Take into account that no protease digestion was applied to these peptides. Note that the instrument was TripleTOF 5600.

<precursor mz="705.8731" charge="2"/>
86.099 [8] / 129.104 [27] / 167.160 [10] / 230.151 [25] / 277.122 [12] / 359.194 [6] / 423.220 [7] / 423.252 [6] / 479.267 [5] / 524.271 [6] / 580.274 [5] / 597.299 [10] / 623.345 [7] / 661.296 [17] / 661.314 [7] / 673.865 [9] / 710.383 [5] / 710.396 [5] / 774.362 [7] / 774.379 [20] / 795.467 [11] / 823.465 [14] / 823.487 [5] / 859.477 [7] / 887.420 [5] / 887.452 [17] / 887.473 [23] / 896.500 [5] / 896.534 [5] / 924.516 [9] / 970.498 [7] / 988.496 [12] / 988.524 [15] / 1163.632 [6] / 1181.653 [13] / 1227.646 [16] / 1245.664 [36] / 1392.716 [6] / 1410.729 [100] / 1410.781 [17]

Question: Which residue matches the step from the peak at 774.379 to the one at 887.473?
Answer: That is a gap of 113.094, so it matches leucine or isoleucine (L/I) (residue mass 113.084).

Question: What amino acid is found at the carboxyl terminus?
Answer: Phenylalanine [F].

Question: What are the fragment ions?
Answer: 86.099 is imm L/I, 277.122 is y2-18, 359.194 is int(TKE), 423.220 is y3, 524.271 is y4, 597.299 is b5-64, 661.296 is b5, 673.865 is precursor-64(2+), 710.383 is b6-64, 774.379 is b6, 823.465 is b7-64, 887.473 is b7, 924.516 is b8-64, 970.498 is b8-18, 988.524 is b8, 1181.653 is b10-64, 1227.646 is b10-18, 1245.664 is b10, 1410.729 is precursor

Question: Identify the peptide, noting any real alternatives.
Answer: REM[Oxidation]VEIITKEF
Confidence: confident, 99%

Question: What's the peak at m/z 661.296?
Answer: Assignment for m/z 661.296: b5, i.e. the first 5 residues (REMVE), charge 1+.

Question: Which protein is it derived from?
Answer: Mitochondrial-processing peptidase subunit alpha (PMPCA, Q10713), residues 402 to 412.

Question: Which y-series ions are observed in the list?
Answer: y3 and y4.